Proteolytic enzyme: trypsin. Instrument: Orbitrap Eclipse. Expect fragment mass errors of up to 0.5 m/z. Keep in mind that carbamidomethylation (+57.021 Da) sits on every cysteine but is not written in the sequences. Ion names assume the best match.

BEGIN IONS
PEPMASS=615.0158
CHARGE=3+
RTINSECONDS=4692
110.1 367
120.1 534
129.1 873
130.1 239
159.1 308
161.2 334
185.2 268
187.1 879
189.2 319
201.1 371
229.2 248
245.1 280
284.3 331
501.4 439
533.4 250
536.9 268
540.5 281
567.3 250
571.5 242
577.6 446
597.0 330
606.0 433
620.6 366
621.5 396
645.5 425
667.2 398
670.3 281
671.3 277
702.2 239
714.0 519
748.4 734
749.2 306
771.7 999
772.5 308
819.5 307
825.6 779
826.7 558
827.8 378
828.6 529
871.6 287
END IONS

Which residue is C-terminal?
Lysine (K)

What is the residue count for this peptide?
17 residues in total.

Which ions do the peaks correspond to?
y8 (825.6); y11++ (577.6); y13++ (714.0); y14++ (771.7); y16++ (871.6); b2 (189.2); y1-H2O (129.1); y5-H2O (540.5); a2 (161.2); W immonium (159.1)

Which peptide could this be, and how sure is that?
TSLDWSSIKPGLLVQAK (almost certain, 99%)

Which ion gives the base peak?
Assignment for m/z 771.7: y14++, i.e. the last 14 residues (DWSSIKPGLLVQAK), charge 2+.

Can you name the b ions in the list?
b2.

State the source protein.
Pre-rRNA processing protein (TGME49_225125, S8GF05), residues 383 to 399.